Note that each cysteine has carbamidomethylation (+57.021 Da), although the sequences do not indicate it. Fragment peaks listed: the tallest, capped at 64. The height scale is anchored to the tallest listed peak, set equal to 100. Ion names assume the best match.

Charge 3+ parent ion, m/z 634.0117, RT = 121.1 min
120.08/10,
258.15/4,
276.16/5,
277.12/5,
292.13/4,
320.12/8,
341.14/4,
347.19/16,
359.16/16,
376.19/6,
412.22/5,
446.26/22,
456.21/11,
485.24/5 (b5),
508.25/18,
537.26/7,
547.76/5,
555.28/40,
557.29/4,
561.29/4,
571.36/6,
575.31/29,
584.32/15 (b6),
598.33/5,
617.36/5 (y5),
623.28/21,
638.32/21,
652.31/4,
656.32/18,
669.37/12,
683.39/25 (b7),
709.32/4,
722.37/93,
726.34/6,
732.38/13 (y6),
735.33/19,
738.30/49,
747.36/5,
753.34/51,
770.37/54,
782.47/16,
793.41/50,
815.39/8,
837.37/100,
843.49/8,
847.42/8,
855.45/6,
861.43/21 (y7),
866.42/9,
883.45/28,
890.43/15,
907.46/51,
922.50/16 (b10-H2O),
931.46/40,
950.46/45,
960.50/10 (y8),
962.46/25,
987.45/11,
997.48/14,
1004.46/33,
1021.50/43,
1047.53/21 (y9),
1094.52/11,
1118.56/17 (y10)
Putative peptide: RAGAEVVVASVEDTEIVR
Est. probability: 90%
Molecular formula: C80H138N24O29 | Precursor mass error: +3.7 ppm | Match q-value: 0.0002 | Protein match: DJ-1 family protein (BN1205_031580, B9PZH8) | Residues: 98-115 | Species: Toxoplasma gondii | Precursor neutral mass: 1899.013 Da | Residues the ladder does not order: R1-E5, T14-R18

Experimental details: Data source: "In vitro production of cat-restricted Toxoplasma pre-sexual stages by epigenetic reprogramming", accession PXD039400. Species listed for the study: Homo sapiens and Toxoplasma gondii RH. The protein sample was treated with trypsin for digestion. These spectra were measured on Q Exactive HF.